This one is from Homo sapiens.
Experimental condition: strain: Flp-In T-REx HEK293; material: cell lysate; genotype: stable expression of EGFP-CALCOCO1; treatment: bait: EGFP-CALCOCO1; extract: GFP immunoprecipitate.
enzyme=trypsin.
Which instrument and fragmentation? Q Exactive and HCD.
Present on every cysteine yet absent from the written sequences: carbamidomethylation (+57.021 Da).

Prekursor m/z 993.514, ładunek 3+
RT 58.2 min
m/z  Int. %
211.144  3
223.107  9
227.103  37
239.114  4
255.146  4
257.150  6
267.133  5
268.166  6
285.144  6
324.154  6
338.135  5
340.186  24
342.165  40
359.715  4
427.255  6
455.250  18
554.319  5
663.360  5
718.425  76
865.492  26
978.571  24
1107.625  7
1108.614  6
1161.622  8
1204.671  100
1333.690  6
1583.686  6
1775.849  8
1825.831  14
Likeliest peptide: [+42.0106]-LEGLVLTHQQFSSYEPELFPGLIYR
Confidence in the match: 40%
Other possibilities: none found
Neutral mass: 2977.520 Da
Peak annotations:
| m/z | ion |
|---|---|
| 227.10 | internal EP |
| 239.11 | internal TH |
| 257.15 | a2 |
| 267.13 | b2-H2O |
| 268.17 | internal PGL |
| 285.14 | b2 |
| 324.15 | b3-H2O |
| 338.14 | internal SSY |
| 340.19 | internal PEL |
| 342.17 | b3 |
| 359.72 | y6++ |
| 427.26 | a4 |
| 455.25 | b4 |
| 554.32 | b5 |
| 718.43 | y6 |
| 865.49 | y7 |
| 978.57 | y8 |
| 1107.63 | y9 |
| 1161.62 | b10 |
| 1204.67 | y10 |